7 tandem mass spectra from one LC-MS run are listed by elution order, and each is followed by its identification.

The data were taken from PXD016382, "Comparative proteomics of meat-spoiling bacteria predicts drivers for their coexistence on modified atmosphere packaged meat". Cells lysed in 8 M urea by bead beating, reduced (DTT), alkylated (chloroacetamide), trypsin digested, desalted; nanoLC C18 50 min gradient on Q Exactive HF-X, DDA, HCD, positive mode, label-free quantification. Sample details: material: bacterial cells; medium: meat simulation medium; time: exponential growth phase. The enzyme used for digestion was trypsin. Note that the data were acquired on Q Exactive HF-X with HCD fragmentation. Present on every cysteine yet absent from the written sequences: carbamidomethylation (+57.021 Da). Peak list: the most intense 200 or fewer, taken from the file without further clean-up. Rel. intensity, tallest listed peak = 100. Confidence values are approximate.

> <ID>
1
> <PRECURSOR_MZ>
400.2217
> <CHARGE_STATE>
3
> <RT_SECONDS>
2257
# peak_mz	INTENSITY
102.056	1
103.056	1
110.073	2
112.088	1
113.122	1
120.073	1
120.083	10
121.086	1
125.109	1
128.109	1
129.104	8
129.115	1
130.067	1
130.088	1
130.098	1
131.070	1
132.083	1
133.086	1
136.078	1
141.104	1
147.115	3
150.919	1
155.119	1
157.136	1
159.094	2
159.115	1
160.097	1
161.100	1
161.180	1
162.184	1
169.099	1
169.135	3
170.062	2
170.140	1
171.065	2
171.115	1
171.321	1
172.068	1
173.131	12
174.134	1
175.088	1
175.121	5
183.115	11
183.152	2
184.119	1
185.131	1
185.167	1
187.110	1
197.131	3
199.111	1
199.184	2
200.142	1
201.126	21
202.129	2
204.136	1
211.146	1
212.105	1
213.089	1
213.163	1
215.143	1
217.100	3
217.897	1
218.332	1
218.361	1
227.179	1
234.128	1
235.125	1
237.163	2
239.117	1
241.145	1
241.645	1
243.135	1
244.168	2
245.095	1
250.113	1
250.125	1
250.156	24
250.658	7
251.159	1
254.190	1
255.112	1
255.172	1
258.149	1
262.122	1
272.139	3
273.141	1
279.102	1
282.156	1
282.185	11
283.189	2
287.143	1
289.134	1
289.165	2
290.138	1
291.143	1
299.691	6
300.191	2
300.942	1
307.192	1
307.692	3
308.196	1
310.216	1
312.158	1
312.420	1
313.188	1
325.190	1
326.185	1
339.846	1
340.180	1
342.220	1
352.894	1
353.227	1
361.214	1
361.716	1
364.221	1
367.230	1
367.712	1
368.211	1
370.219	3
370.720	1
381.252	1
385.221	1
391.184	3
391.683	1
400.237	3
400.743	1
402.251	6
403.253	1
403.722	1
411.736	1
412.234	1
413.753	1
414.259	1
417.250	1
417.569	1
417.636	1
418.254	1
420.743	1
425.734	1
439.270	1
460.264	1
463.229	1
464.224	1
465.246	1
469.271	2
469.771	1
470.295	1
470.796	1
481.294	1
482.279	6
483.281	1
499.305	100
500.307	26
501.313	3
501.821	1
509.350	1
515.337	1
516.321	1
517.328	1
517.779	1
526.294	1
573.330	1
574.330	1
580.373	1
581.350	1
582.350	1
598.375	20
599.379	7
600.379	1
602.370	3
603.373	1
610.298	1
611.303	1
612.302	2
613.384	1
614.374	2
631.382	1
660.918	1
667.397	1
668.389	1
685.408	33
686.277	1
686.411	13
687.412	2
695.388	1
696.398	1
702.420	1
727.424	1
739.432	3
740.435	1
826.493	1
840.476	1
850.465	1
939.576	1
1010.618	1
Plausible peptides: {"FNPTHSINIR": "90%"}
Species: Carnobacterium divergens
Order not shown by the fragments: N8-I9
Annotated peaks:
Imm-F	120.083
y3	402.251
y1	175.121
y5	602.370
y6(2+)	370.219
y6	739.432
Imm-H	110.073
y8(2+)	469.271
y3 iso1	403.253
b2	262.122
b2-NH3	245.095
y6(2+) iso1	370.720
y7(2+)	420.743
y6-H2O(2+)	361.214
y8(2+) iso1	469.771
y8-H2O(2+)	460.264
Imm-R	129.115
y4	515.337
y7	840.476
y5 iso1	603.373
Imm-F iso1	121.086
y3-NH3	385.221
y7-H2O(2+)	411.736
y7-H2O(2+) iso1	412.234
a2	234.128
y9(2+)	526.294
y6 iso1	740.435
Imm-R-NH3	112.088
y9-NH3(2+)	517.779
y6-H2O(2+) iso1	361.716

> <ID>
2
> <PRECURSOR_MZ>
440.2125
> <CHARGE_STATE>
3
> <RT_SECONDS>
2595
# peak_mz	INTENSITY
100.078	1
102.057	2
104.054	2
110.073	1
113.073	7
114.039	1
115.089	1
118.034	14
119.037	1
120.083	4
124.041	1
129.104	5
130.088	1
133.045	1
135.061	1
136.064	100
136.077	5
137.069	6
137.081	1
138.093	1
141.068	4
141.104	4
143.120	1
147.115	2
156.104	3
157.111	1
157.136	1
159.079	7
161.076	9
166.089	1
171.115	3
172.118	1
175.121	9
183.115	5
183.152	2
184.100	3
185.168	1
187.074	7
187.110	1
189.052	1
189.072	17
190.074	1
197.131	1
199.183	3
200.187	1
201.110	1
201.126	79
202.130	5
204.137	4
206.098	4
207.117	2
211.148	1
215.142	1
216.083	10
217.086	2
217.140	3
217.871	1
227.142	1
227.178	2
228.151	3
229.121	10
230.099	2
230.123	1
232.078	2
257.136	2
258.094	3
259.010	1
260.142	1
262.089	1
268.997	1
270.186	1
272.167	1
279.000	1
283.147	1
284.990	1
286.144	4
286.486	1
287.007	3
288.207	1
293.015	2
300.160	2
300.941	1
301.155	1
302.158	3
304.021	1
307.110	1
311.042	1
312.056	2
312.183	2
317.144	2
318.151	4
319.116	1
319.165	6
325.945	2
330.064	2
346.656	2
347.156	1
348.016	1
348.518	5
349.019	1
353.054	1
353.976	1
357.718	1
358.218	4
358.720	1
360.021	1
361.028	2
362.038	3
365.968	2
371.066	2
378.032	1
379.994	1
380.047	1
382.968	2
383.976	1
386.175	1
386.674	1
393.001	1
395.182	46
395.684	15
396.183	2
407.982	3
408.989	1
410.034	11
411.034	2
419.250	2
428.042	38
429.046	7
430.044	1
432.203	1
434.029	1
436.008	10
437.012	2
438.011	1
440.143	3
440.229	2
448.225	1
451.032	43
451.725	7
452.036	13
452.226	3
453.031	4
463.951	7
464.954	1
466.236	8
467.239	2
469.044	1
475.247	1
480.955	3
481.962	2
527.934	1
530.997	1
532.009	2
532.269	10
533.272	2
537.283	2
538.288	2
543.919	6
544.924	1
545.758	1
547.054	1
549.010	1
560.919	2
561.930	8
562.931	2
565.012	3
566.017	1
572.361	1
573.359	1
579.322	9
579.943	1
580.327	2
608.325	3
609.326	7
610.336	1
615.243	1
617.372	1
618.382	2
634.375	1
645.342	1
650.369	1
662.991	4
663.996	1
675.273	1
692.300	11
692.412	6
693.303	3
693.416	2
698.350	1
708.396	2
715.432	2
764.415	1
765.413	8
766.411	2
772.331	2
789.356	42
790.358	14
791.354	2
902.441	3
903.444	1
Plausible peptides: {"DLGMLPCGYHR": "99%"}
Order not shown by the fragments: D1-L2
Annotated peaks:
a2	201.126
y6(2+)	395.182
y6	789.356
y6(2+) iso1	395.684
y6 iso1	790.358
y5	692.300
y4	532.269
b2	229.121
y1	175.121
y7(2+)	451.725
Imm-Y	136.077
a2 iso1	202.130
b3	286.144
y5 iso1	693.303
int LGM	302.158
y7	902.441
y7(2+) iso1	452.226
y4 iso1	533.272
y2	312.183
Imm-M	104.054
y5(2+)	346.656
y6-NH3	772.331
y6(2+) iso2	396.183
Imm-H	110.073
int PCGYH	615.243
y7 iso1	903.444
y3	475.247
y9(2+)	545.758
Imm-Y iso1	137.081
y1-H2O	157.111
y5-NH3	675.273
b2 iso1	230.123
y5(2+) iso1	347.156
Imm-C(cam)	133.045

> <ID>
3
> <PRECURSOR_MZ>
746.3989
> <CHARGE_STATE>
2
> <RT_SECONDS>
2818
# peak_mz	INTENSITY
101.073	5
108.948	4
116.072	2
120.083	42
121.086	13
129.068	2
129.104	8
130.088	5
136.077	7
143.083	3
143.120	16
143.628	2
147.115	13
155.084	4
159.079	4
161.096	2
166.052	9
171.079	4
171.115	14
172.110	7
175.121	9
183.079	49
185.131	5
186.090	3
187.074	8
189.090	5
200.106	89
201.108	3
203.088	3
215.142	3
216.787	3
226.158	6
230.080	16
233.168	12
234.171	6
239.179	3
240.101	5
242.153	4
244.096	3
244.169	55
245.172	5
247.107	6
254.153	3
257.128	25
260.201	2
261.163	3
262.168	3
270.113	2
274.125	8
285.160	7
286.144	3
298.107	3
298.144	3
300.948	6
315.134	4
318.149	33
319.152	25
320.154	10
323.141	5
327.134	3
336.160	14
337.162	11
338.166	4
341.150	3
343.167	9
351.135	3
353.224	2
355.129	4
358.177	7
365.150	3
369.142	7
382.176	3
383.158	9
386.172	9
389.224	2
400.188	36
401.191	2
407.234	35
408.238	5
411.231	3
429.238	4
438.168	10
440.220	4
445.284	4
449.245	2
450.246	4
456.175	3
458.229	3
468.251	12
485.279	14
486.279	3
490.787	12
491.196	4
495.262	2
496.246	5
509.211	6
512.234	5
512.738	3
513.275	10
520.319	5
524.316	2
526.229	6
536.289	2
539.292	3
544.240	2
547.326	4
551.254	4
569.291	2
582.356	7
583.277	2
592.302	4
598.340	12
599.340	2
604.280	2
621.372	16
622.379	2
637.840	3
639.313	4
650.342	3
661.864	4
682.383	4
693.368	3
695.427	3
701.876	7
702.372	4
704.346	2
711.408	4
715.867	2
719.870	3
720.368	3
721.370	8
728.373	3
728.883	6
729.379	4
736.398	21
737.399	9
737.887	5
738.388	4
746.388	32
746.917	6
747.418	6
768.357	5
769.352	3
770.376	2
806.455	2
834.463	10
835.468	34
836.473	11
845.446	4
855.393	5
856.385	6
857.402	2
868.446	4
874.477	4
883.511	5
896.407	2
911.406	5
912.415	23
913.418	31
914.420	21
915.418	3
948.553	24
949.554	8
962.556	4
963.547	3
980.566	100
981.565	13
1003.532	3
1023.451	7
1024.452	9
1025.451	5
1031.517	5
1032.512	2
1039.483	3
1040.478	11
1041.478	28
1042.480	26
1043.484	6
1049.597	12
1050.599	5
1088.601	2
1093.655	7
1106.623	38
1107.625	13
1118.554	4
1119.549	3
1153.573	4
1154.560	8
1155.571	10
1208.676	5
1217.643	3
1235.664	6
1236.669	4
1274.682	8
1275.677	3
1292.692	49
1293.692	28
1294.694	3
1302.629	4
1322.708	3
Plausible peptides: {"AQGEGTIVDTIYPK": "99%"}
Species: Carnobacterium divergens
Order not shown by the fragments: A1-Q2
Annotated peaks:
b2	200.106
y2	244.169
b2-NH3	183.079
y12	1292.692
y10	1106.623
y3	407.234
y7	835.468
y12 iso1	1293.692
b3	257.128
y8	948.553
y6	736.398
y5	621.372
y1	147.115
y10 iso1	1107.625
y9	1049.597
y7 iso1	836.473
y6 iso1	737.399
b4	386.172
y1-H2O	129.104
y8 iso1	949.554
int GE	187.074
y12-H2O	1274.682
y13-H2O(2+)	701.876
a2	172.110
a4	358.177
b4-NH3	369.142
Imm-Y	136.077
y11	1235.664
y2-H2O	226.158
b6-H2O	526.229
Imm-Q	101.073
y9 iso1	1050.599
prec-NH3(2+)	737.887
y3 iso1	408.238
b3-NH3	240.101
y2 iso1	245.172
y4	520.319
y1-NH3	130.088
int QGE	315.134
int GT	159.079
y13-H2O(2+) iso1	702.372
prec-NH3(2+) iso1	738.388
y11 iso1	1236.669
b7-H2O	639.313
int TIVD	429.238
int QG	186.090
y12-H2O iso1	1275.677
y12 iso2	1294.694
int GEG	244.096
y12-H2O(2+)	637.840
int TI	215.142
b2 iso1	201.108
y5 iso1	622.379
b6	544.240
y3-H2O	389.224

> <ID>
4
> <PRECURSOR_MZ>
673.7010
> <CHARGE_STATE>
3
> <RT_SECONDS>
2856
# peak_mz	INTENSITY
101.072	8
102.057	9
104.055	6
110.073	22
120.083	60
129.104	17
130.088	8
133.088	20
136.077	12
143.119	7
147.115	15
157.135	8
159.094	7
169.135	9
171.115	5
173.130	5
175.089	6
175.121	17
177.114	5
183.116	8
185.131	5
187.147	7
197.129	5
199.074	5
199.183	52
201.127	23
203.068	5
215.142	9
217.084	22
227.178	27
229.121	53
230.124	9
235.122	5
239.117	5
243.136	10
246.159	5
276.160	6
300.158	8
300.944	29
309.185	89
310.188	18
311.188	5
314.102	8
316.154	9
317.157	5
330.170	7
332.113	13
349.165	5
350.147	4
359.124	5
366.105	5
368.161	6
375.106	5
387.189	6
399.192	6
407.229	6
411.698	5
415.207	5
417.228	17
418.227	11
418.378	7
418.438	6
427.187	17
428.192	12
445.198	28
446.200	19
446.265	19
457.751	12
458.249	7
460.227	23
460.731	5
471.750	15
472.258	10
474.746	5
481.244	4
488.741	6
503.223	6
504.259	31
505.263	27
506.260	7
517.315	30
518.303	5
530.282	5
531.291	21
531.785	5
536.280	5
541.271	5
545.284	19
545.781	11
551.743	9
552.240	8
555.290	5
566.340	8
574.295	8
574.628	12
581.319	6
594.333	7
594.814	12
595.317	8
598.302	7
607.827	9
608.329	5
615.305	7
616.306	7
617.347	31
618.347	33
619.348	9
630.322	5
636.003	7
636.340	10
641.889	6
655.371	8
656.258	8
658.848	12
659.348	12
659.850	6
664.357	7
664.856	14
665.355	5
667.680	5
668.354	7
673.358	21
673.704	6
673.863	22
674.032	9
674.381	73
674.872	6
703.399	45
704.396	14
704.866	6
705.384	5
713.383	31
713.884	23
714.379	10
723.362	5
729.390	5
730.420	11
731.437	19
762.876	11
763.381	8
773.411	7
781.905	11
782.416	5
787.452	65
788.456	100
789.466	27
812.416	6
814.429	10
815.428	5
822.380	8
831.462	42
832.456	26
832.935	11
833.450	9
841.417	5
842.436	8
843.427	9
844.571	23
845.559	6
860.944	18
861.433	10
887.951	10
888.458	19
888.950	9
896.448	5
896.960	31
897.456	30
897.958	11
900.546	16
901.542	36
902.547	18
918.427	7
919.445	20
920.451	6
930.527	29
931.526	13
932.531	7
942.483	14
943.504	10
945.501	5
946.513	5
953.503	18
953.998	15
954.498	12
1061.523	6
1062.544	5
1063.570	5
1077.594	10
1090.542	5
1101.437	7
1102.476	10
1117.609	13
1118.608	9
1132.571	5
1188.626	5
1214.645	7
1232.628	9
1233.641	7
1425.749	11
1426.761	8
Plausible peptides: {"ILETHPNHFVQWASLAR": "99%"}
Order not shown by the fragments: A13-L15
Annotated peaks:
Imm-F	120.083
a2	199.183
y6	703.399
y7	831.462
y15(2+)	896.960
y12(2+)	713.383
y15(2+) iso1	897.456
y5	517.315
y8	930.527
b2	227.178
y12(2+) iso1	713.884
Imm-H	110.073
b9(2+)	545.284
y15-H2O(2+) iso1	888.458
y16(2+)	953.503
y1	175.121
y16(2+) iso1	953.998
b8(2+)	471.750
y11(2+)	664.856
b8	942.483
y6 iso1	704.396
y8 iso1	931.526
b11(2+) iso1	659.348
y16(2+) iso2	954.498
b11(2+)	658.848
b10(2+)	594.814
b9(2+) iso1	545.781
y12	1425.749
y15(2+) iso2	897.958
y13(2+)	781.905
y12(2+) iso2	714.379
y9	1077.594
y15-H2O(2+)	887.951
y16(3+) iso1	636.340
y7-NH3	814.429
Imm-E	102.057
y10(2+)	607.827
y12 iso1	1426.761
b10(2+) iso1	595.317
a5	566.340
Imm-Q	101.072
y16(3+)	636.003
Imm-W	159.094
y10	1214.645
y8 iso2	932.531
b5	594.333
y7-H2O(2+)	407.229
b11(2+) iso2	659.850
y12-NH3(2+)	704.866
int ETH	368.161
y7-NH3 iso1	815.428
y14(3+)	555.290
b9-H2O(2+)	536.280
y11(2+) iso1	665.355
y10(2+) iso1	608.329
y2	246.159
b10	1188.626
int PNHFVQ	723.362
int HPN	349.165
int ETH-H2O	350.147
int LETH	481.244

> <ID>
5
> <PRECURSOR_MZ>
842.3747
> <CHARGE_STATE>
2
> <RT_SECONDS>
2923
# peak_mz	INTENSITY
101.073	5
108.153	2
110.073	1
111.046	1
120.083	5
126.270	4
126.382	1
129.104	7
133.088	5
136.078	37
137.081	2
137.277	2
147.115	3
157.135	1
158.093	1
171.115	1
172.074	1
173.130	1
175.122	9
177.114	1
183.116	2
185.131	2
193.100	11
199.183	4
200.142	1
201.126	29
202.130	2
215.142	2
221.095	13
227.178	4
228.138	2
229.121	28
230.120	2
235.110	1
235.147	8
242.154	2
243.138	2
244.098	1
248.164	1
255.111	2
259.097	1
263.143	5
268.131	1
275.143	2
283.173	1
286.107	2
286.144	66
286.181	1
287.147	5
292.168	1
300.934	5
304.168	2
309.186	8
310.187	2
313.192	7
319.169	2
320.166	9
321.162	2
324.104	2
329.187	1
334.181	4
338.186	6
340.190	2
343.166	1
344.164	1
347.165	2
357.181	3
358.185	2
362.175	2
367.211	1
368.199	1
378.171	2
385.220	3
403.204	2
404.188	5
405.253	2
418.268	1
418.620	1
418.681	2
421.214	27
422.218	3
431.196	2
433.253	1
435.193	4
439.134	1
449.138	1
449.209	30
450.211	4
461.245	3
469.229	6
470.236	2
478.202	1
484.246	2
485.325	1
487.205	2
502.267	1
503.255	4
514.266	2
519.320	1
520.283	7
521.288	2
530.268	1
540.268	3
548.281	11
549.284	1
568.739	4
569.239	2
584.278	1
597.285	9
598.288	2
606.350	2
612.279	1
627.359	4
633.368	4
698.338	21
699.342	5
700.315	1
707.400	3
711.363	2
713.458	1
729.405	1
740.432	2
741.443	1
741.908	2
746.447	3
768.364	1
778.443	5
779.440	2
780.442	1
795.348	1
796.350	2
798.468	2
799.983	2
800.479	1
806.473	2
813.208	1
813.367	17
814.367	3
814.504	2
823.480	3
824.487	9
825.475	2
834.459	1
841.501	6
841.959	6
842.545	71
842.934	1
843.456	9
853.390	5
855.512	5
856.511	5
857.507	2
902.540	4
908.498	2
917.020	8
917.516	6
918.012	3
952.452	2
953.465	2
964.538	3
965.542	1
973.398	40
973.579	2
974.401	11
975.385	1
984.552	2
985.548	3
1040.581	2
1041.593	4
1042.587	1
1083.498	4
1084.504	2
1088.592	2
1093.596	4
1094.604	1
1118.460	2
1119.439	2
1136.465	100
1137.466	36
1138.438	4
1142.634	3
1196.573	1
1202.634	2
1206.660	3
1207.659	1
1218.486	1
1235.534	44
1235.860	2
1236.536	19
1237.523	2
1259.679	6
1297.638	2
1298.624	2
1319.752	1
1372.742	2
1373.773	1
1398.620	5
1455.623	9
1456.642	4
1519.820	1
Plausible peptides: {"DLGYVYCDTGAMYR": "99%"}
Species: Carnobacterium divergens
Order not shown by the fragments: D1-L2
Annotated peaks:
y9	1136.465
b3	286.144
y10	1235.534
y8	973.398
Imm-Y	136.078
y9 iso1	1137.466
b4	449.209
a2	201.126
b2	229.121
a4	421.214
y6	698.338
y10 iso1	1236.536
y7	813.367
int GY	221.095
y8 iso1	974.401
int GY-CO	193.100
b5	548.281
int GYV	320.166
y12	1455.623
y5	597.285
y1	175.122
int YV-CO	235.147
a5	520.283
y2	338.186
y3	469.229
b3 iso1	287.147
y6 iso1	699.342
int YV	263.143
int LGY	334.181
y9(2+)	568.739
b4 iso1	450.211
y7 iso1	814.367
y4	540.268
a4 iso1	422.218
y9-NH3	1119.439
Imm-Y iso1	137.081
int YC	324.104
y5 iso1	598.288
b4-H2O	431.196
y9(2+) iso1	569.239
y8(2+)	487.205
y9-H2O	1118.460
y2-NH3	321.162
a5 iso1	521.288
a2 iso1	202.130
y3 iso1	470.236
b5-H2O	530.268
b5 iso1	549.284
int LG	171.115
int LGYV	433.253
y8-H2O(2+)	478.202
int YCD	439.134
b3-H2O	268.131
y1-NH3	158.093
y7-H2O	795.348

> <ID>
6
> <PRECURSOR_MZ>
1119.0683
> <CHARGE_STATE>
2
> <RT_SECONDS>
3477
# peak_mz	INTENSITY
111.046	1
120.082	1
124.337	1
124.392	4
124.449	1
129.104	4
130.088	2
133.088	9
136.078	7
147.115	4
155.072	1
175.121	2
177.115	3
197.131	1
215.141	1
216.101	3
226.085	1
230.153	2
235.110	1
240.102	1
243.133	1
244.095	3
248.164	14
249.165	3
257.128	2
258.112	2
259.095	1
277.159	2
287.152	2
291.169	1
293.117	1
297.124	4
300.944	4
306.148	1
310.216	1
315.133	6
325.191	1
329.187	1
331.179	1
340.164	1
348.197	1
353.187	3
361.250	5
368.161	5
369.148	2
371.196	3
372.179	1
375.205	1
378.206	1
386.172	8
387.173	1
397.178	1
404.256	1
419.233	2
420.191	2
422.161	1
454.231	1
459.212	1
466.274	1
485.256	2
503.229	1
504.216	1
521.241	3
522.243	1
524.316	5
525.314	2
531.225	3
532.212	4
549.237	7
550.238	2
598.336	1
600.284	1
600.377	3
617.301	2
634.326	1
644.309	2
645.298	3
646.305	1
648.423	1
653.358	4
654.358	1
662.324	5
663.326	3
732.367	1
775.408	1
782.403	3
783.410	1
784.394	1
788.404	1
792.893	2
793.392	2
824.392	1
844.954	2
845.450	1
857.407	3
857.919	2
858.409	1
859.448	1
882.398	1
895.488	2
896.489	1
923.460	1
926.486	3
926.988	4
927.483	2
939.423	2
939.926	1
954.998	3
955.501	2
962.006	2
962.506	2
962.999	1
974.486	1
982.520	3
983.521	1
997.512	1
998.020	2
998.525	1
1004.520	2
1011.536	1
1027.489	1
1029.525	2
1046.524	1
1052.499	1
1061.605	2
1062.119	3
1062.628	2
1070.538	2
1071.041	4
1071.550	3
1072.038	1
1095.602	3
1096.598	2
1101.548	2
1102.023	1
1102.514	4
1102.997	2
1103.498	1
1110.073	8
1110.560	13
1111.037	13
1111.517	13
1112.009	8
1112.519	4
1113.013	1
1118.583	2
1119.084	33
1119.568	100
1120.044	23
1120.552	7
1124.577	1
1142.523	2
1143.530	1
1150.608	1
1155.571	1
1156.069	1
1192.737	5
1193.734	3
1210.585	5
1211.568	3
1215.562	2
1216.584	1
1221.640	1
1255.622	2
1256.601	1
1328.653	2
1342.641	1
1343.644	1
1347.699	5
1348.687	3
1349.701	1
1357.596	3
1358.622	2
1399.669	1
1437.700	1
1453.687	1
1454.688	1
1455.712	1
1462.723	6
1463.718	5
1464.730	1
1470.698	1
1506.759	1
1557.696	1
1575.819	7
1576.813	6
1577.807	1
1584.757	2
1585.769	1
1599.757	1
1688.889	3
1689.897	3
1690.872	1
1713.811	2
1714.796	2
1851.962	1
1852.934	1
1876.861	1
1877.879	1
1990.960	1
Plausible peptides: {"ENAAYIIDHDLSLEEYITK": "99%"}
Order not shown by the fragments: E1-N2
Annotated peaks:
y2	248.164
prec-NH3(2+)	1110.560
prec-H2O(2+)	1110.073
b4	386.172
Imm-Y	136.078
b5	549.237
y13	1575.819
y12	1462.723
b3	315.133
y13 iso1	1576.813
y4	524.316
b4-H2O	368.161
b6	662.324
y3	361.250
y12 iso1	1463.718
y11	1347.699
b3-H2O	297.124
y1	147.115
y5	653.358
y1-H2O	129.104
b5-NH3	532.212
y15(2+) iso1	926.988
y6	782.403
y14	1688.889
y15(2+)	926.486
a5	521.241
int YI-CO	249.165
b6-NH3	645.298
b5-H2O	531.225
b6 iso1	663.326
y9	1095.602
y8	982.520
b2	244.095
a2	216.101
y14 iso1	1689.897
b15(2+)	857.407
y2-H2O	230.153
b11	1255.622
y14(2+)	844.954
y16(2+) iso1	962.506
b5 iso1	550.238
y1-NH3	130.088
b14(2+)	792.893
b15	1713.811
y17(2+) iso1	998.020
b6-H2O	644.309
y16(2+)	962.006
y15(2+) iso2	927.483
b4-NH3	369.148
b14	1584.757
b10	1142.523
y9 iso1	1096.598
int AAYI	419.233
y7	895.488
b14(2+) iso1	793.392
int NAAY	420.191
int YI	277.159
int NAA	257.128
y14(2+) iso1	845.450
y17(2+)	997.512
y13 iso2	1577.807
int IT	215.141
b14 iso1	1585.769
int EE	259.095
b9	1027.489
b13	1455.712
y5 iso1	654.358
a6	634.326
y13(2+)	788.404
b12	1342.641
b7	775.408
y8 iso1	983.521
b6-NH3 iso1	646.305
int IT-H2O	197.131
y12 iso2	1464.730
b2-H2O	226.085
b16 iso1	1877.879
b16	1876.861
b10 iso1	1143.530
b13-H2O	1437.700
int AYI	348.197
int EY	293.117
int EEY	422.161
y7 iso1	896.489
int AAY	306.148
b12 iso1	1343.644
y16(2+) iso2	962.999
a5 iso1	522.243
int YIT	378.206
int AY	235.110
b4 iso1	387.173
y17(2+) iso2	998.525
int LEE	372.179
y6 iso1	783.410
int SLEE	459.212
y15	1851.962

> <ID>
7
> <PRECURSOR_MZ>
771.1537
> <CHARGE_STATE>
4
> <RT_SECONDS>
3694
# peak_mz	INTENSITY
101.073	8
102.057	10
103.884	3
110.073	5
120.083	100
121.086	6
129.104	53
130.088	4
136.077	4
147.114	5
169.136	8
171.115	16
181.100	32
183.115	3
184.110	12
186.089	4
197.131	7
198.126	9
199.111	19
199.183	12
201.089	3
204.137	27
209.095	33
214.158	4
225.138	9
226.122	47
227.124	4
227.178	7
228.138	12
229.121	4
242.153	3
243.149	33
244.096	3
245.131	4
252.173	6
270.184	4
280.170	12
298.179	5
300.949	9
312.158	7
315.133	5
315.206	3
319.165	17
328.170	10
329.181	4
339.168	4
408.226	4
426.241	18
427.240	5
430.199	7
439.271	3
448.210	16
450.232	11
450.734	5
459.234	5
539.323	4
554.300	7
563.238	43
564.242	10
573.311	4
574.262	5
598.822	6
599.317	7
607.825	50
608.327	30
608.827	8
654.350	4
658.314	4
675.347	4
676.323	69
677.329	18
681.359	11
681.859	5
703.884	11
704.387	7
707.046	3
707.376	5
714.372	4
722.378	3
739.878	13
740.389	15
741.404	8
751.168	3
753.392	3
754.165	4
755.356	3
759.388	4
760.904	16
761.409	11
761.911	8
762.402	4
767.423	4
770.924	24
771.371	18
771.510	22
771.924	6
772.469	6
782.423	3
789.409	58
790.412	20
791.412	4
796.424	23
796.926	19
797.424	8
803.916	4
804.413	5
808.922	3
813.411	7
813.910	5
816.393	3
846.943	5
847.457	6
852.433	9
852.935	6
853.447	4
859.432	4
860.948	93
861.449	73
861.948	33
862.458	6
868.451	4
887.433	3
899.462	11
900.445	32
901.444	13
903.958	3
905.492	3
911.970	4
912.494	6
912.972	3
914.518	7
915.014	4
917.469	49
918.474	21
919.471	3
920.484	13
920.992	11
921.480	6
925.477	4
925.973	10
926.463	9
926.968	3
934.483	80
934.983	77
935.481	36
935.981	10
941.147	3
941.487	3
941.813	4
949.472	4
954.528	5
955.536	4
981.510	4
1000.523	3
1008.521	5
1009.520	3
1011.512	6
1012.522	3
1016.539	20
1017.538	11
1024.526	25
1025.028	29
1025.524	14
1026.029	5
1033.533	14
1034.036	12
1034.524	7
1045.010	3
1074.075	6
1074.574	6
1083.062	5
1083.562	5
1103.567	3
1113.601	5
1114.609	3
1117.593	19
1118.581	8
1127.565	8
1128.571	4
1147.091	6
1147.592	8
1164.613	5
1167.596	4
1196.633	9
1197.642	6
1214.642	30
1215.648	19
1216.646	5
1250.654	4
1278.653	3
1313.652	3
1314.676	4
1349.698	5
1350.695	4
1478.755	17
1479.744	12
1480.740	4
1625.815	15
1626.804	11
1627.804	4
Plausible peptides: {"NKPVDFDALLHGVNAEFPTVQILDEDGK": "99%"}
Species: Carnobacterium divergens
Order not shown by the fragments: N1-K2, P3-V4, F6-D7, H11-G12
Annotated peaks:
Imm-F	120.083
b16(2+)	860.948
b17(2+)	934.483
b17(2+) iso1	934.983
b16(2+) iso1	861.449
y6	676.323
y7	789.409
y1-H2O	129.104
y11(2+)	607.825
y8	917.469
b2-NH3	226.122
y5	563.238
b17(2+) iso2	935.481
b2	243.149
b16(2+) iso2	861.948
y8-NH3	900.445
int PT-H2O	181.100
y11(2+) iso1	608.327
y11	1214.642
b19-H2O(2+) iso1	1025.028
y2	204.137
b19-H2O(2+)	1024.526
b15(2+)	796.424
y8 iso1	918.474
y9	1016.539
y7 iso1	790.412
int PT	199.111
y10	1117.593
b15(2+) iso1	796.926
y11 iso1	1215.648
int PTVQ	426.241
y6 iso1	677.329
y3	319.165
int PT-CO	171.115
b14(2+)	760.904
y4	448.210
b19-H2O(2+) iso2	1025.524
b19(2+)	1033.533
y8-NH3 iso1	901.444
b19(2+) iso1	1034.036
int PTV-H2O	280.170
int VQ	228.138
int LL-CO	199.183
b13(2+)	703.884
b14(2+) iso1	761.409
y9 iso1	1017.538
y8-H2O(2+)	450.232
y12(2+)	681.359
y8-H2O	899.462
b17(2+) iso3	935.981
y5 iso1	564.242
Imm-E	102.057
b17-NH3(2+)	925.973
y11-H2O	1196.633
b2-H2O	225.138
b16-NH3(2+)	852.433
b14(2+) iso2	761.911
y11(2+) iso2	608.827
Imm-Q	101.073
int PV-CO	169.136
b15(2+) iso2	797.424
b21(2+) iso1	1147.592
y4-H2O	430.199
b5	554.300
int PVD	312.158
b13(2+) iso1	704.387
y11-NH3(2+)	599.317
int PV	197.131
int LL	227.178
y11-H2O(2+)	598.822
Imm-F iso1	121.086
y11-H2O iso1	1197.642
b16-NH3(2+) iso1	852.935
b21(2+)	1147.091
y8(2+)	459.234
int PTV	298.179
y1	147.114
b20(2+)	1083.062
b20(2+) iso1	1083.562
y8-H2O(2+) iso1	450.734
b19-H2O(2+) iso3	1026.029
y12(2+) iso1	681.859
b10	1113.601
int PTVQ iso1	427.240
y11 iso2	1216.646
Imm-H	110.073
int NAE	315.133
int PVDFD	574.262
int PTVQI	539.323
b17-H2O(2+)	925.477
int FP	245.131
b12(2+)	654.350
y7 iso2	791.412
b2-NH3 iso1	227.124
int NA	186.089
y6-H2O	658.314
int QI-CO	214.158
y1-NH3	130.088
int LD	229.121
b7	816.393
b10 iso1	1114.609
b8	887.433
b4	439.271
int AE	201.089
int QI	242.153
y24-NH3(2+)	1313.652
y8 iso2	919.471
b9	1000.523
b20(3+)	722.378